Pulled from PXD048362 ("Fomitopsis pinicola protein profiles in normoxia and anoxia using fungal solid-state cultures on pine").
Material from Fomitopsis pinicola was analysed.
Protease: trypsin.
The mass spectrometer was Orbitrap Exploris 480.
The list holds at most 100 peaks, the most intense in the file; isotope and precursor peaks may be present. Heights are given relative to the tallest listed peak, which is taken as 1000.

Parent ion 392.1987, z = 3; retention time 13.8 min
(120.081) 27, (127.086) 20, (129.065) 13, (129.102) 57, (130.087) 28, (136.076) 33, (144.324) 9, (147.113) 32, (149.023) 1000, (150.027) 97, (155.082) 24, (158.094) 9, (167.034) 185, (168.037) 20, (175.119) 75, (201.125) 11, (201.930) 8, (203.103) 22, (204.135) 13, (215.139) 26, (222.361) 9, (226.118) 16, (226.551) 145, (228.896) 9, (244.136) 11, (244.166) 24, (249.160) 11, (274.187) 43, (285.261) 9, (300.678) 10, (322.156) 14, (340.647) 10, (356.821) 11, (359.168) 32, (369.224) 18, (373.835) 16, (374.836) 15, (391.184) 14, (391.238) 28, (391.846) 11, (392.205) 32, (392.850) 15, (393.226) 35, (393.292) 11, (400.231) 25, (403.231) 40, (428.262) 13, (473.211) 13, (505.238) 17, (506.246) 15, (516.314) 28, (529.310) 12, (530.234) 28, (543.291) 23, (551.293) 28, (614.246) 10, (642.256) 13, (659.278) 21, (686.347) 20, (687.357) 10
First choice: RSDNGEIEVR - 90%
Elemental formula: C46H79N17O19 | Calculated monoisotopic mass: 1173.5738 Da | Precursor error: +0.4 ppm | Explained intensity: 11% | Bond coverage: 7 of 9 | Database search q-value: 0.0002 | From protein: Eukaryotic translation initiation factor 3 subunit F (FOMPIDRAFT_1151491, S8F2J7) | Location: 62-71 | Neutral mass: 1173.574 Da
Fragment matches:
ion	m/z
y1-NH3+	158.094
y1+	175.119
y2+	274.187
b3+	359.168
y3+	403.231
b4+	473.211
y4+	516.314
b5+	530.234
b6+	659.278